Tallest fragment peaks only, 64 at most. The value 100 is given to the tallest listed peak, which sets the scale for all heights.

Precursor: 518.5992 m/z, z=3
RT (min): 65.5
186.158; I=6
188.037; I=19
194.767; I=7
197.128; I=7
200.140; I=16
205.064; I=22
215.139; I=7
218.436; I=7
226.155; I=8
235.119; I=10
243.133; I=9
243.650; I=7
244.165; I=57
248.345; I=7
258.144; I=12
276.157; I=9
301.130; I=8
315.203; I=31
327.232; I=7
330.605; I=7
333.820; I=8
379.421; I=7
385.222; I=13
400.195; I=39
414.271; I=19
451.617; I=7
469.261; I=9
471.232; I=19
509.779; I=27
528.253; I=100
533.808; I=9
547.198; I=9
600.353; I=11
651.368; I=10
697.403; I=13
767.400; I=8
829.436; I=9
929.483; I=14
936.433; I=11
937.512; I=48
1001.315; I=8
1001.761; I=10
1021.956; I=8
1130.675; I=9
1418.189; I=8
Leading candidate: RQDAGPTNNWVAPK [0.99]
Molecular formula: C67H104N22O21
Calculated monoisotopic mass: 1552.7746 Da
Protein match: Phosphoenolpyruvate carboxykinase [GTP] (pckG, Q8KAD1)
Residues: 91-104
Species: Chlorobaculum tepidum
Observed mass: 1552.776 Da
Stretches of unproven order: R1-D3, T7-N9, P13-K14
Marked peaks: 244.165 (y2), 315.203 (y3), 414.271 (y4), 600.353 (y5), 929.483 (y8), 400.195 (b3), 471.232 (b4), 528.253 (b5), 226.155 (y2-18), 936.433 (b9-18), 301.130 (internal NW)

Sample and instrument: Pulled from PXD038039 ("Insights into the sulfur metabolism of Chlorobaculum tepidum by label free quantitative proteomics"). Species of origin: Chlorobaculum tepidum TLS. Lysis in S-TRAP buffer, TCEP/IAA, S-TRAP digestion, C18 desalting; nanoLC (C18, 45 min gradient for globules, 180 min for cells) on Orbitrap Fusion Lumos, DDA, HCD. Sample details: material: whole cell lysate; time: 20 hours post incubation. Peptides were generated by digestion with trypsin. These are HCD spectra.